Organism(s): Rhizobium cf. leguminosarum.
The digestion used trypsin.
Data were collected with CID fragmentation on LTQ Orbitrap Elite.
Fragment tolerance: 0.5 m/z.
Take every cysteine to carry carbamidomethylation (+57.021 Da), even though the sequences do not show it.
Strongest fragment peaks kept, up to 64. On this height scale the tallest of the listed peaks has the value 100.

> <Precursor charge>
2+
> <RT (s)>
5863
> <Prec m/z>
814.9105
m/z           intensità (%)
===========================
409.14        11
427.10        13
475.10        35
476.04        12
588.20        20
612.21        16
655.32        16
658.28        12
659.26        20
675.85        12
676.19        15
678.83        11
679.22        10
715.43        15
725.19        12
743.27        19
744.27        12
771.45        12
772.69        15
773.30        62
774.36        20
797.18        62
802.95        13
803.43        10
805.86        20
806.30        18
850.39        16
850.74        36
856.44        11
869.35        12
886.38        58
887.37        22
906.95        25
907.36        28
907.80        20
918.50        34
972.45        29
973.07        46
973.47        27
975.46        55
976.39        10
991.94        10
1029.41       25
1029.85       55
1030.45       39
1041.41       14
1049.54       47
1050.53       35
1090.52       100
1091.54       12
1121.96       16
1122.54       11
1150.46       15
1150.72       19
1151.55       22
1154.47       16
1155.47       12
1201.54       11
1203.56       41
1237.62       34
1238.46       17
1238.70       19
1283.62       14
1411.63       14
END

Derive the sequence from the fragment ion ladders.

In neutral form, the 2+ precursor at m/z 814.9105 has a mass of 1627.806 Da.

y ladder from the C-terminus, baseline water + proton = 19.018:
y(n) 475.10: +456.08 = residues not identified by this step
y(n) 588.20: +113.10 = L/I
y(n) 659.26: +71.06 = A
y(n) 773.30: +114.04 = N
y(n) 886.38: +113.08 = L/I
y(n) 1049.54: +163.16 = Y
y(n) 1150.46: +100.92 = T
y(n) 1237.62: +87.16 = S
How far from the last y ion to MH+? 391.19 = residues not identified by this step

With a proton (1.007) as the starting point, the b ladder from the N-terminus reads:
b(n) 743.27: +742.26 = residues not identified by this step
b(n) 856.44: +113.17 = L/I
b(n) 1041.41: +184.97 = perhaps A + N, or G + K/Q (order unknown)
b(n) 1154.47: +113.06 = L/I
b(n) 1283.62: +129.15 = E
b(n) 1411.63: +128.01 = K/Q
Remainder from the last b ion to MH+ minus water: 199.17 = perhaps A + K/Q (order unknown)

That gives <391.19>STYLNALE(K/Q)<199.17>; these steps do not settle the rest. Each L may be isoleucine.

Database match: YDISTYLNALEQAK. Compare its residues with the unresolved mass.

- YDI: calculated 391.174, observed 391.19
- AK: calculated 199.132, observed 199.17
Peptide mass: 1627.809 Da (calculated).

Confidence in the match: 0.99
Interpreted peaks: 773.30: y7 | 886.38: y8 | 1049.54: y9 | 1050.53: y9 isotope | 475.10: y4 | 1237.62: y11 | 887.37: y8 isotope | 805.86: precursor-H2O 2+ | 588.20: y5 | 774.36: y7 isotope | 659.26: y6 | 743.27: b6 | 1238.46: y11 isotope | 1154.47: b10 | 1150.46: y10 | 1283.62: b11 | 1411.63: b12 | 1041.41: b9 | 725.19: b6-H2O | 476.04: y4 isotope | 675.85: y12 2+ | 869.35: y8-NH3 | 1155.47: b10 isotope | 856.44: b7